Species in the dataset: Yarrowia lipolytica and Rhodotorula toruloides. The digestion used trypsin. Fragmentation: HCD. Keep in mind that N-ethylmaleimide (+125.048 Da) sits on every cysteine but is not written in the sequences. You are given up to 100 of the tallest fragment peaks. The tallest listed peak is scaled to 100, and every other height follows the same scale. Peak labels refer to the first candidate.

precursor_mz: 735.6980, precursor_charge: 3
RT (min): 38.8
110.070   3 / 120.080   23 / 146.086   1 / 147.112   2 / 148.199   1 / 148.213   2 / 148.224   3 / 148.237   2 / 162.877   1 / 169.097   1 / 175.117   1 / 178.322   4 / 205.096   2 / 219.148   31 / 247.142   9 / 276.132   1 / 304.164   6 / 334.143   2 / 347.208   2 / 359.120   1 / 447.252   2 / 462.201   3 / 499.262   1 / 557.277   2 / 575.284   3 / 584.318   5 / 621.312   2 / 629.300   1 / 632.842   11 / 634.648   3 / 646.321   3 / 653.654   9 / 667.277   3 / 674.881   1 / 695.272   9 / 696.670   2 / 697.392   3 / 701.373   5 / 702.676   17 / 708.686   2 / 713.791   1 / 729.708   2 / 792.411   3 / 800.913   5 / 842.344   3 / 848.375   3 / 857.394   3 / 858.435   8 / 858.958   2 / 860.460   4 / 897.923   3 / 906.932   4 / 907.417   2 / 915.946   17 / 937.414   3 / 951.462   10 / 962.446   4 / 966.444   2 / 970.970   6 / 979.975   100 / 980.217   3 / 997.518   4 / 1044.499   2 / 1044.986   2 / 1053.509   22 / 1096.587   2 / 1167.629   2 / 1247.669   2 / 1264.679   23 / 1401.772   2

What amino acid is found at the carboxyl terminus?
Residue: lysine (K).

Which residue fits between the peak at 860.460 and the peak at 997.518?
Gap: 137.058 | Match: histidine (H) | Residue mass: 137.059

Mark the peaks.
110.070: Imm-H | 120.080: Imm-F | 147.112: y_1 | 169.097: int(PA) | 205.096: int(FG) | 219.148: a_2 | 247.142: b_2 | 276.132: int(FGA) | 304.164: b_3 | 359.120: int(DDQ) | 447.252: y_4 | 462.201: b_9-H2O 2+ | 499.262: y_8 2+ | 584.318: y_5 | 632.842: y_11 2+ | 634.648: y_17 3+ | 653.654: y_18 3+ | 697.392: y_6 | 701.373: y_12 2+ | 702.676: y_19 3+ | 792.411: y_14-NH3 2+ | 800.913: y_14 2+ | 858.435: y_15 2+ | 860.460: y_7 | 906.932: y_16-H2O 2+ | 915.946: y_16 2+ | 951.462: y_17 2+ | 970.970: y_18-H2O 2+ | 979.975: y_18 2+ | 997.518: y_8 | 1044.499: y_19-H2O 2+ | 1044.986: y_19-NH3 2+ | 1053.509: y_19 2+ | 1096.587: y_9 | 1167.629: y_10 | 1264.679: y_11

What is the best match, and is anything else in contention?
VFGADDQAHPAVHYLHNSVK (confidence 0.99)